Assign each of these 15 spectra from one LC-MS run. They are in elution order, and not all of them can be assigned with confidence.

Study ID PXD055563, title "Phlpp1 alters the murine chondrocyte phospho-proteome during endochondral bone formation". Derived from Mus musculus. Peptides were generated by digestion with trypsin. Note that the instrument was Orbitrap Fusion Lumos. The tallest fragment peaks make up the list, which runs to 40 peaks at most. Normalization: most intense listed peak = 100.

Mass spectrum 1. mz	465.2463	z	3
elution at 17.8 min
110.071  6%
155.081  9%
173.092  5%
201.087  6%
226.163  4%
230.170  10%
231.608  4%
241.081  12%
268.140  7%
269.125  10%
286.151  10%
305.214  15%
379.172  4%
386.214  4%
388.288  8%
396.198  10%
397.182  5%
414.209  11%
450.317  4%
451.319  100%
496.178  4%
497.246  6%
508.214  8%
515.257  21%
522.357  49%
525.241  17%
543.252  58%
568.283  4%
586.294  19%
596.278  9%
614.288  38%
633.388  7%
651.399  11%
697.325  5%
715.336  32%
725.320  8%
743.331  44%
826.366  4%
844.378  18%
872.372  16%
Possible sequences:
1. ERQEAEEAK(tmtpro): confident
Mods: a TMTpro tag on K9
Chemical formula: C51[13C]7H97N15[15N]2O22
Calculated mass: 1392.7170 Da
Share of listed intensity explained: 86%
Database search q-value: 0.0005
Fragment ions: internal EA-CO 173.09; internal EA 201.09; y1++ 226.16; b2-H2O 268.14; b2-NH3 269.13; b2 286.15; whole tag 305.21; a3 386.21; b3-H2O 396.20; b3-NH3 397.18; b3 414.21; y1 451.32; a4 515.26; y2 522.36; b4-H2O 525.24; b4 543.25; a5 586.29; b5-H2O 596.28; b5 614.29; y3-H2O 633.39; y3 651.40; a6 715.34; b6-H2O 725.32; b6 743.33; a7 844.38; b7 872.37

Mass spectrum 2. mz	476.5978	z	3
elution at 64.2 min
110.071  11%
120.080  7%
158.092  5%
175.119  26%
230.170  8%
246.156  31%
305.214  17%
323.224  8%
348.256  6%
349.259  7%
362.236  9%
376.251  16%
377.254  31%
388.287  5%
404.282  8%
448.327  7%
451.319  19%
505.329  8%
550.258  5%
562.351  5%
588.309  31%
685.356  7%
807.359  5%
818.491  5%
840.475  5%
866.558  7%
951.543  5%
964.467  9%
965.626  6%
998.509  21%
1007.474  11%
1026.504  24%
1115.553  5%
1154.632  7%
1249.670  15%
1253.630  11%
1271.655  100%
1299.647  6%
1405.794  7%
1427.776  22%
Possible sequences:
1. (tmtpro)-VTVVDVNEAR with a sodium ion in place of a proton (+21.982 Da); the site is not settled: fairly confident
Fragment ions: y1-NH3 158.09; y1 175.12; y2 246.16; whole tag 305.21; b1 404.28; b2 505.33; y5 588.31; y7-NH3 807.36; b5 840.48; y9-NH3 1007.47; precursor 1427.78

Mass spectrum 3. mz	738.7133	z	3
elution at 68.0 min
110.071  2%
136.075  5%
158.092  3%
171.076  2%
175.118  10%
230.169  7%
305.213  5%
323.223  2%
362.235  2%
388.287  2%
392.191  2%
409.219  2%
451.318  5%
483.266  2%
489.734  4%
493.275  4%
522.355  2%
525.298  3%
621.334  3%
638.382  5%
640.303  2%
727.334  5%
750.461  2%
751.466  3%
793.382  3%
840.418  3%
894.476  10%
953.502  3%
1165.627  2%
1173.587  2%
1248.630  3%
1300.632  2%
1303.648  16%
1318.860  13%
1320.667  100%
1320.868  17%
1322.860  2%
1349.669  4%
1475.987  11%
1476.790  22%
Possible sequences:
1. (tmtpro)-GMQGDQGATGLP(ox)GIQGPPGR: doubtful
Fragment ions: y1-NH3 158.09; internal P(ox)G 171.08; y1 175.12; whole tag 305.21; b1 362.24; y4-NH3 409.22; y5 483.27; b2 493.28; b3 621.33; b5 793.38; y9 894.48; y12 1165.63

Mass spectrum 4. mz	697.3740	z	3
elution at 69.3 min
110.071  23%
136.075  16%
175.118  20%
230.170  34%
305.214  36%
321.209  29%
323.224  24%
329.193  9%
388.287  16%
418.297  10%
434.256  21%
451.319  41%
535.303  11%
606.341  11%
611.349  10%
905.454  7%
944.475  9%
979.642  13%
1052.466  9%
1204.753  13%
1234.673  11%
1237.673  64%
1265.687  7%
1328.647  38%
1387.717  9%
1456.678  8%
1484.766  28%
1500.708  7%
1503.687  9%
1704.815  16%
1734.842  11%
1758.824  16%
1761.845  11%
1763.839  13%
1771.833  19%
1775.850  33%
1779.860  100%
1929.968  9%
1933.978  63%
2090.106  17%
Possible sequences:
1. (tmtpro)-ETAPPTETNLGMAK(tmtpro) with a sodium ion in place of a proton (+21.982 Da) (unlocalised): tentative
Fragment ions: whole tag 305.21; b1 434.26; y1 451.32; b2 535.30; b3 606.34; y10 1387.72; y11 1484.77; precursor 2090.11

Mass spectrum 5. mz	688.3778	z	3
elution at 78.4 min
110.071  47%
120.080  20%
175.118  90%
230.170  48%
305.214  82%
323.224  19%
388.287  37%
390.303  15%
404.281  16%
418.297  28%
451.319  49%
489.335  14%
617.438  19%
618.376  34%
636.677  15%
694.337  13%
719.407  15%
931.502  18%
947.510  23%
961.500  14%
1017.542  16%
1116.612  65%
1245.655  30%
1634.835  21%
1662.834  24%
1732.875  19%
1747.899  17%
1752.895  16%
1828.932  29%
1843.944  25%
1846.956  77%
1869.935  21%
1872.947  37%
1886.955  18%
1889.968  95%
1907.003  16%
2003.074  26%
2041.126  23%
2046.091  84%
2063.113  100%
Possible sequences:
1. (tmtpro)-LRDEEVHTGLGELLR with a sodium ion in place of a proton (+21.982 Da) (unlocalised): tentative
Fragment ions: immonium H 110.07; y1 175.12; whole tag 305.21; a1 390.30; b1 418.30; b5 947.51; y9 1017.54; y10 1116.61; y11 1245.66; a12 1634.84; b12 1662.83; precursor 2063.11

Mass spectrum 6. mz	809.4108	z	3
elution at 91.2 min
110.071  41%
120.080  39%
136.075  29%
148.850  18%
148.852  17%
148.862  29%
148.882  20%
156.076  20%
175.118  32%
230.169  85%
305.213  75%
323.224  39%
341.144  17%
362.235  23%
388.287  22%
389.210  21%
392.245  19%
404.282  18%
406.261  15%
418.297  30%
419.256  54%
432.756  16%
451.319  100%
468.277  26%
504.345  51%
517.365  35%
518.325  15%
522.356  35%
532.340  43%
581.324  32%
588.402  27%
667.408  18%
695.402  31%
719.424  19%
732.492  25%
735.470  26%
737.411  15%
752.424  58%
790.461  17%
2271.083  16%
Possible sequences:
1. (tmtpro)-GRTQRGNM(ox)NISESSGAGEVR: doubtful
2. (tmtpro)-SVGDGETVEFDVVEGEK(tmtpro), carrying a sodium ion in place of a proton (+21.982 Da) at an undetermined site: doubtful
Different peptides fit this precursor.
Fragment ions (best match): y1 175.12; whole tag 305.21; b1 362.24

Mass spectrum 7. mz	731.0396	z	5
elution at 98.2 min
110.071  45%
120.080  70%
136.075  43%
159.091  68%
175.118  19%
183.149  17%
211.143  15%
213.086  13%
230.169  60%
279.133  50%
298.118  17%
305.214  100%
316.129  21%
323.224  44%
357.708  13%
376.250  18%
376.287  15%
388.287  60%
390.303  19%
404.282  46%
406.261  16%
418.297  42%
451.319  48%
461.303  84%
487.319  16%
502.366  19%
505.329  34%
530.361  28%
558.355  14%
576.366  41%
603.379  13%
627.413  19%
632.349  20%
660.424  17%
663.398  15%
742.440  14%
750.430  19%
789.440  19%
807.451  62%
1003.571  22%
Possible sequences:
1. (tmtpro)-VTASSGITIPK(tmtpro)PPK(tmtpro)PPDK(tmtpro)PLMPY: fairly confident
Mods: a TMTpro tag on the N-terminus, a TMTpro tag on K11, a TMTpro tag on K14 and a TMTpro tag on K18
Chemical formula: C145[13C]28H284N30[15N]8O43S
Calculated mass: 3650.1627 Da
Share of listed intensity explained: 40%
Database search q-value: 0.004
Fragment ions: immonium Y 136.08; y2 279.13; whole tag 305.21; a1 376.29; b1 404.28; b2-H2O 487.32; b2 505.33; b3-H2O 558.36; b3 576.37; internal PK(tmtpro)P 627.41; b4 663.40; internal K(tmtpro)PPD 742.44; b5 750.43; b6-H2O 789.44; b6 807.45; b8-H2O 1003.57

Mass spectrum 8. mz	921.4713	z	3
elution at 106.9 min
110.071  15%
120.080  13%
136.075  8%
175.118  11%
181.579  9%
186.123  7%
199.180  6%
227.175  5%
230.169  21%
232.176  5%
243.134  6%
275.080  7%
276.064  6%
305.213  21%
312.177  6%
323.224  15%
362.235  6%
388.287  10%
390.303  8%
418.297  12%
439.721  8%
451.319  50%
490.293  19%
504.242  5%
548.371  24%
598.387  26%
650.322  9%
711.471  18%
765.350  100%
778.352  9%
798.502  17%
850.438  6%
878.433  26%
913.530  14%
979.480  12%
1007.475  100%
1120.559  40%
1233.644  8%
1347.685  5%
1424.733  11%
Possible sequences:
1. (tmtpro)-GQC(cam)DLELINVC(cam)NEN(deam)SLFK(tmtpro): confident
Mods: a TMTpro tag on the N-terminus, carbamidomethylation on C3, carbamidomethylation on C11, deamidation on N14 and a TMTpro tag on K18
Chemical formula: C106[13C]14H194N26[15N]4O39S2
Calculated mass: 2761.3912 Da
Share of listed intensity explained: 74%
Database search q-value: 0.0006
Fragment ions: immonium F 120.08; internal LI-CO 199.18; internal LI 227.18; internal LE 243.13; internal C(cam)N 275.08; internal C(cam)D 276.06; whole tag 305.21; b1 362.24; y1 451.32; b2 490.29; y2 598.39; b3 650.32; y3 711.47; b4 765.35; y4 798.50; a5 850.44; b5 878.43; y5 913.53; a6 979.48; b6 1007.48; b7 1120.56; b8 1233.64; b9 1347.69

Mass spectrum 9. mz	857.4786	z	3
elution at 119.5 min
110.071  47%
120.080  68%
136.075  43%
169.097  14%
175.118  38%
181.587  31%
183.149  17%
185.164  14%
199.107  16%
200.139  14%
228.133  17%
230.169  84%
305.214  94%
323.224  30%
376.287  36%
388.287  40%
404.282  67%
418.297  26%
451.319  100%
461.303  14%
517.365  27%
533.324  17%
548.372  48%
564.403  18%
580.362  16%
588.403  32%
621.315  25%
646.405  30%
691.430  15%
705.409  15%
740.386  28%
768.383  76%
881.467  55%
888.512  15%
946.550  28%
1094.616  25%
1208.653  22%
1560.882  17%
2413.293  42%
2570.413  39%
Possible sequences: unassigned

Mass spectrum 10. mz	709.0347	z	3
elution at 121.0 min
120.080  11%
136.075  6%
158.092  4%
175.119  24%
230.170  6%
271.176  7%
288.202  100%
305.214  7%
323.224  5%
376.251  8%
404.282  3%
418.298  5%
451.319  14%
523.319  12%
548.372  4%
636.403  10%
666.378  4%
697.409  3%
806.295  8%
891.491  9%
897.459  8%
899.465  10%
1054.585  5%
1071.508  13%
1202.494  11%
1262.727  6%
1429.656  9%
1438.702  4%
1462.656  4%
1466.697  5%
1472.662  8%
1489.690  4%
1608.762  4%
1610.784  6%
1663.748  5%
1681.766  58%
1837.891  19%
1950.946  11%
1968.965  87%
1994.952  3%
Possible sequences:
1. (tmtpro)-AFIPAIDSFGFETDLR + a sodium ion in place of a proton (+21.982 Da) (site open): tentative
Fragment ions: immonium F 120.08; y1-NH3 158.09; y1 175.12; y2-NH3 271.18; y2 288.20; whole tag 305.21; b1 376.25; b2 523.32; b3 636.40; b7 1054.59; y9 1071.51; y13-NH3 1472.66; y13 1489.69; b14 1837.89

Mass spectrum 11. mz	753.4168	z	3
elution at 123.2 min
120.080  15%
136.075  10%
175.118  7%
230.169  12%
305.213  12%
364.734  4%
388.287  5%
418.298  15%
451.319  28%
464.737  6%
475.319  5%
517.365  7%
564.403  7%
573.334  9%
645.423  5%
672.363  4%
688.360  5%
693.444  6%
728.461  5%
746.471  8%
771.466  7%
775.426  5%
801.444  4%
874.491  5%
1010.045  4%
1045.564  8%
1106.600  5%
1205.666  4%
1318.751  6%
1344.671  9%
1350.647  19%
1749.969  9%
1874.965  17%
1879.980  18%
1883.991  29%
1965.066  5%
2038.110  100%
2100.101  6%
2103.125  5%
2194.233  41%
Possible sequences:
1. (tmtpro)-GM(ox)GGAFVLVLYDEIK(tmtpro) with a sodium ion in place of a proton (+21.982 Da) (unlocalised): fairly confident
Fragment ions: immonium F 120.08; immonium Y 136.08; whole tag 305.21; y1 451.32; y2 564.40; y3 693.44; y6 1106.60; y7 1205.67; y8 1318.75; y13 1749.97; y14-NH3 1879.98

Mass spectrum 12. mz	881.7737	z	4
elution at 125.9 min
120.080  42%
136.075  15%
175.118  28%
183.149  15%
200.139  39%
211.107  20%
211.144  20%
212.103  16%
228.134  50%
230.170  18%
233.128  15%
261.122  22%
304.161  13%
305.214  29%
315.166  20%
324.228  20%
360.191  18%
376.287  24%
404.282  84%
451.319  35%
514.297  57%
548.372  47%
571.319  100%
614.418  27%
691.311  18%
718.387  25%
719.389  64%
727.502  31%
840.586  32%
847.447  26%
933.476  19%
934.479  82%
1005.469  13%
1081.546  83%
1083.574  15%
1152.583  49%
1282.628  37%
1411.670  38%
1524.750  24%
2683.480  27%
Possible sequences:
1. (tmtpro)-VPLLLPNVSALESQIEMGNIVK(tmtpro)PK(tmtpro) plus a sodium ion in place of a proton (+21.982 Da), site not determined: tentative
Fragment ions: whole tag 305.21; internal PLL 324.23; a1 376.29; b1 404.28; y1 451.32; y2 548.37; b3 614.42; b4 727.50; b5 840.59

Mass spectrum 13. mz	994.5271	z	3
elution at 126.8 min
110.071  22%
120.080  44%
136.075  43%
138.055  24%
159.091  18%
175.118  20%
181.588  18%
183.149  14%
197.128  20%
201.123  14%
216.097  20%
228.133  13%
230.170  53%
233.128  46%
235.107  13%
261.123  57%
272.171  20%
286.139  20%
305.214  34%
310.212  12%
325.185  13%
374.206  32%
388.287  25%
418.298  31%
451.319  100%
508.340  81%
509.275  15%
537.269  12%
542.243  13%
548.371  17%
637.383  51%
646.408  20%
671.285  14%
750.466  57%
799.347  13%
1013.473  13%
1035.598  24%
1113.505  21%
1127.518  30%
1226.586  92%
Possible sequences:
1. IPVTDEEQTNVPYIYAIGDILEGK(tmtpro): fairly confident
Mods: a TMTpro tag on K24
Chemical formula: C129[13C]7H214N28[15N]2O44
Calculated mass: 2980.5606 Da
Share of listed intensity explained: 68%
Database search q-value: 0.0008
Fragment ions: immonium Y 136.08; a2 183.15; internal PV 197.13; internal VT 201.12; internal TN 216.10; internal PY-CO 233.13; internal YA 235.11; internal PY 261.12; internal IGD 286.14; whole tag 305.21; b3 310.21; internal PYI 374.21; y1 451.32; y2 508.34; internal PYIY 537.27; internal PVTDE 542.24; y3 637.38; internal PVTDEE 671.29; y4 750.47; b9 1013.47; y7 1035.60; b10 1127.52; b11 1226.59

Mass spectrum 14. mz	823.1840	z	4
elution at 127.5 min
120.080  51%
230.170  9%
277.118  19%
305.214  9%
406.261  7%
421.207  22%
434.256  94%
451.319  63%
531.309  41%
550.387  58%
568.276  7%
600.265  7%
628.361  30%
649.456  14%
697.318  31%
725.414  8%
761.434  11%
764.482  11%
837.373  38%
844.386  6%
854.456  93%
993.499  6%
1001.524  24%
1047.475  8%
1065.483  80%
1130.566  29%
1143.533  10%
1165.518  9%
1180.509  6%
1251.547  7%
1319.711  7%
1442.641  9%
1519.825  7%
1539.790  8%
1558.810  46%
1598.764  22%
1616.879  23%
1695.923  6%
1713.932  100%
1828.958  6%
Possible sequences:
1. (tmtpro)-EPPPEFEFIADPPSISAFDLDVVK(tmtpro), carrying a sodium ion in place of a proton (+21.982 Da) at an undetermined site: fairly confident
Fragment ions: immonium F 120.08; internal EF 277.12; whole tag 305.21; a1 406.26; internal PPPE 421.21; b1 434.26; y1 451.32; b2 531.31; y2 550.39; internal PPPEF 568.28; internal PPEFE 600.27; b3 628.36; y3 649.46; internal PPPEFE 697.32; b4 725.41; y4 764.48; b5 854.46; b6 1001.52; b7 1130.57; y9 1319.71; y11 1519.83; y12 1616.88; y13-H2O 1695.92; y13 1713.93; y14 1828.96

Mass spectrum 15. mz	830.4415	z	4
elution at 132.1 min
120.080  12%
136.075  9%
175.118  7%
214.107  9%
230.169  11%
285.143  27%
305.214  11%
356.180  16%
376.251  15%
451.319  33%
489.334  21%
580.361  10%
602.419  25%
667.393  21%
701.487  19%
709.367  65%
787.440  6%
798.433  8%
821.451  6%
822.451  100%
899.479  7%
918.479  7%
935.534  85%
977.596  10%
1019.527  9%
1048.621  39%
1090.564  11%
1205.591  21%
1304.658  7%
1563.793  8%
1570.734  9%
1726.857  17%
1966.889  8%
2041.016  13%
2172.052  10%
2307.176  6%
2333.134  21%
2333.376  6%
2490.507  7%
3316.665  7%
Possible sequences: no confident match